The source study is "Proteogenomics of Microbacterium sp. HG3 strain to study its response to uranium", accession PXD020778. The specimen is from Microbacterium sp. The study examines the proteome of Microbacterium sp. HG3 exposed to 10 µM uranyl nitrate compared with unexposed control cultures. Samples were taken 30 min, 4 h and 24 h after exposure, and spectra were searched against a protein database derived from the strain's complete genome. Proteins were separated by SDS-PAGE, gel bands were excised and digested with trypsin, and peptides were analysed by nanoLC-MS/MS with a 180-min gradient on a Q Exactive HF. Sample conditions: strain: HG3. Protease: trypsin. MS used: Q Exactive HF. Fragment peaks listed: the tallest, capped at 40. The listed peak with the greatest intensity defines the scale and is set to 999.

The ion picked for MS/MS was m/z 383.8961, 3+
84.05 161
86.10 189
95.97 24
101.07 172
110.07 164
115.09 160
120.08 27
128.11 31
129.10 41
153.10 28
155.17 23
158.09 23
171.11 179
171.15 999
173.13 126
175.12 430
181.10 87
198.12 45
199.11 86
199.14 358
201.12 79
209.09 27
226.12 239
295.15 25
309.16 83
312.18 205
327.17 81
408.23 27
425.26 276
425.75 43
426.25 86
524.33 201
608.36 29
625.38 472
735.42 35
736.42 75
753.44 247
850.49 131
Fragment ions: immonium Q-NH3 = 84.05, immonium L/I = 86.10, immonium Q = 101.07, immonium H = 110.07, y_1-NH3 = 158.09, int. TP-CO = 171.11, a_2 = 171.15, int. VT-CO = 173.13, y_1 = 175.12, int. TP-H2O = 181.10, int. PQ-CO = 198.12, int. TP = 199.11, b_2 = 199.14, int. VT = 201.12, int. PQ = 226.12, y_2-NH3 = 295.15, int. TPQ-H2O = 309.16, y_2 = 312.18, int. TPQ = 327.17, y_3 = 425.26, y_7^2+ = 425.75, y_4 = 524.33, y_5 = 625.38, y_6-H2O = 735.42, y_6-NH3 = 736.42, y_6 = 753.44, y_7 = 850.49
ID: VVTPQTVLHR
Assignment confidence: 99%
Chemical formula: C51H88N16O14; Precursor error: -0.1 ppm; Cleavages seen: 8 of 9; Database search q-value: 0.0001; Residues whose order the peaks leave open: none